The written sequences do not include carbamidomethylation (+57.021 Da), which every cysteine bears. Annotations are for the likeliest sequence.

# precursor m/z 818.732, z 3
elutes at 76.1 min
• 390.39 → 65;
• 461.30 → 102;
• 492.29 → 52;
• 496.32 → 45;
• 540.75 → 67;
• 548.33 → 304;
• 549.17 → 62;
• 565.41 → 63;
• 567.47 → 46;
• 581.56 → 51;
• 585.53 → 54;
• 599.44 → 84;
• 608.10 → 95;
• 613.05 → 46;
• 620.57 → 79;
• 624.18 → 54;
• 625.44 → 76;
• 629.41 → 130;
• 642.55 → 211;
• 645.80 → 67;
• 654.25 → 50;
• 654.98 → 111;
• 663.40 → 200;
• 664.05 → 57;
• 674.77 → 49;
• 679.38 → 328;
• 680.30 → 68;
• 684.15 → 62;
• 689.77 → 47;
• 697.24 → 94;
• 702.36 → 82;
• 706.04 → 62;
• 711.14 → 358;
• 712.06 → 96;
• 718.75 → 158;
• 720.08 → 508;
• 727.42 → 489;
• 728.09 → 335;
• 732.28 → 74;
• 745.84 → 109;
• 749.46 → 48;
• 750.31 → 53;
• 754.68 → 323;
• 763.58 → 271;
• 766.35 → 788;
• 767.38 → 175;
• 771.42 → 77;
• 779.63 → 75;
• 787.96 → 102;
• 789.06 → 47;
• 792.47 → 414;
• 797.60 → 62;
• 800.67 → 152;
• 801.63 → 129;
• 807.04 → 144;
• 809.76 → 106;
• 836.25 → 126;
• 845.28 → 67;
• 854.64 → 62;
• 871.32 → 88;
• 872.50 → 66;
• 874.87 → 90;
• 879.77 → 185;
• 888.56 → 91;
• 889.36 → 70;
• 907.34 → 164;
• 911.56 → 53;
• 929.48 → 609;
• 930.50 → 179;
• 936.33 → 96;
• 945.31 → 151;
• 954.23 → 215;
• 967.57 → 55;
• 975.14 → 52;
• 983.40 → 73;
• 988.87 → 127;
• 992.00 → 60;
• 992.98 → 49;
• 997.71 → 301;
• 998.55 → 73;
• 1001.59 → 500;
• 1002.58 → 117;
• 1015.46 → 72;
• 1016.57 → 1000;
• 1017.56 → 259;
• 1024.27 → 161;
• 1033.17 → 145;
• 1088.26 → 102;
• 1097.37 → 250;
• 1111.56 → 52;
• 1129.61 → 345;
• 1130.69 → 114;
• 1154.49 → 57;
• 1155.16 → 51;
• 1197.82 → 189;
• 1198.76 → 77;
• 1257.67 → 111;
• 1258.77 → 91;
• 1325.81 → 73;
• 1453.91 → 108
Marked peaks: 390.39: y3, 461.30: y4, 548.33: y5, 549.17: y5 13C, 565.41: y10^2, 599.44: b11^2, 625.44: b6-17, 629.41: y11^2, 642.55: b6, 663.40: b12^2, 679.38: y6, 680.30: y6 13C, 711.14: b13-18^2, 720.08: b13^2, 727.42: y13^2, 749.46: y7-17, 754.68: b14-18^2, 763.58: b14^2, 766.35: y7, 767.38: y7 13C, 771.42: b7, 836.25: b15-18^2, 879.77: b16-18^2, 888.56: b16^2, 907.34: y16^2, 911.56: y8-18, 929.48: y8, 930.50: y8 13C, 954.23: b17^2, 992.00: y18^2, 997.71: b18^2, 1001.59: b9, 1002.58: b9 13C, 1016.57: y9, 1017.56: y9 13C, 1024.27: b19-18^2, 1033.17: b19^2, 1088.26: b20-18^2, 1097.37: b20^2, 1111.56: y10-18, 1129.61: y10, 1130.69: y10 13C, 1197.82: b11, 1198.76: b11 13C, 1257.67: y11, 1258.77: y11 13C, 1325.81: b12, 1453.91: y13
Assignment: KNTQGIETEPVQLSYSMSAQDK
Match confidence: 0.99
Calculated mass: 2453.1744 Da; Cleavages seen: 14 of 21; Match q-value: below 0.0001; Protein match: Glucose-6-phosphate 1-dehydrogenase (zwf, A0A0H3KGM7); Location: 395-416; Organism: Staphylococcus aureus; Stretches of unproven order: K1-Q4, G5-I6, T8-E9, P10-V11, D21-K22

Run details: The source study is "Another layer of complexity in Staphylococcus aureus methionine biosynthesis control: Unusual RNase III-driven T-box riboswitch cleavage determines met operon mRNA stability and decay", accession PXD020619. Source species: Staphylococcus aureus subsp. aureus str. Newman. Enzymatic digestion was performed using trypsin. Method used for fragmentation: CID. Fragments were measured at unit resolution, so match them within 0.5 m/z.